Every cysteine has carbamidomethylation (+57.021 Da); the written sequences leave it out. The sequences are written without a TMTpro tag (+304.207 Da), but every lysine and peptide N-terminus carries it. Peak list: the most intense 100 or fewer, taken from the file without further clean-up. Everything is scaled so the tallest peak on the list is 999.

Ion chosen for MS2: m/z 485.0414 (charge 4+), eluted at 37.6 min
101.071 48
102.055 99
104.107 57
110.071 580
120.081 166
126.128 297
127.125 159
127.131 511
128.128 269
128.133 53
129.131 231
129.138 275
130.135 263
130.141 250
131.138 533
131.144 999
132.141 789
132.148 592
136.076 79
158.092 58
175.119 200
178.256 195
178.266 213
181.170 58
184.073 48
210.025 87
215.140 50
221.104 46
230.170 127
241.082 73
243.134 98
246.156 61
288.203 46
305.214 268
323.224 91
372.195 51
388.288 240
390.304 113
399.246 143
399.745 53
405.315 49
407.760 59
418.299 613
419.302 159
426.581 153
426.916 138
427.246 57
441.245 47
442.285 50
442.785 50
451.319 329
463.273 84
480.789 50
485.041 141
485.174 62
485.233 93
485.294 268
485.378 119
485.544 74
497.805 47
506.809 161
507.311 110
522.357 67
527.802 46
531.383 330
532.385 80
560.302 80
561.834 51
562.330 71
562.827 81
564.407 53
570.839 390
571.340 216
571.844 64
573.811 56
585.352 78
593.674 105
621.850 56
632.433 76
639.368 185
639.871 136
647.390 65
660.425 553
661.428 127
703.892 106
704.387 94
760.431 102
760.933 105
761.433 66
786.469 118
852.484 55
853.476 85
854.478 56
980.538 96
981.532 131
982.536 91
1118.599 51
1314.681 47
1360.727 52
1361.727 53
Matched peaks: 131.144 is tag reporter, 132.141 is tag reporter, 418.299 is b1, 132.148 is tag reporter, 110.071 is immonium H, 660.425 is b3, 131.138 is tag reporter, 127.131 is tag reporter, 570.839 is y6++, 531.383 is b2, 126.128 is tag reporter, 129.138 is tag reporter, 128.128 is tag reporter, 305.214 is intact tag, 485.294 is precursor++++ 13C, 130.135 is tag reporter, 130.141 is tag reporter, 129.131 is tag reporter, 571.340 is y6++ 13C, 175.119 is y1, 639.368 is y7++, 506.809 is y5++, 419.302 is b1 13C, 127.125 is tag reporter, 426.581 is y7+++, 399.246 is b4++, 485.041 is precursor++++, 426.916 is y7+++ 13C, 639.871 is y7++ 13C, 661.428 is b3 13C, 390.304 is a1, 507.311 is y5++ 13C, 703.892 is y8++, 760.933 is y9++ 13C, 760.431 is y9++, 102.055 is immonium E, 243.134 is internal-IE, 853.476 is internal-QEYK, 463.273 is b5++, 562.827 is y6-NH3++ 13C, 532.385 is b2 13C, 136.076 is immonium Y, 632.433 is a3, 485.544 is precursor++++ 13C2, 562.330 is y6-NH3++, 761.433 is y9++ 13C2, 571.844 is y6++ 13C2, 158.092 is y1-NH3, 427.246 is y7+++ 13C2, 854.478 is internal-QEYK 13C, 399.745 is b4++ 13C, 128.133 is tag reporter, 561.834 is y6-H2O++, 442.285 is y4++, 442.785 is y4++ 13C, 480.789 is precursor-NH3++++, 215.140 is internal-IE-CO, 101.071 is immonium Q, 497.805 is y5-H2O++, 288.203 is y2
Peptide call: LIEHQEYKIR (near certain, 99%)
Modified residues: only the fixed ones
Molecular formula: C76[13C]14H147N19[15N]4O23
Precursor mass error: -1.4 ppm
Share of listed intensity explained: 77%
Source protein: Titin (Ttn, A2ASS6)
Precursor neutral mass: 1936.136 Da
Residues whose order the peaks leave open: Y7-K8

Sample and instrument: Taxon: Mus musculus. The sample: material: heart. Proteins were subjected to digestion with trypsin. Acquired on Orbitrap Fusion Lumos with HCD.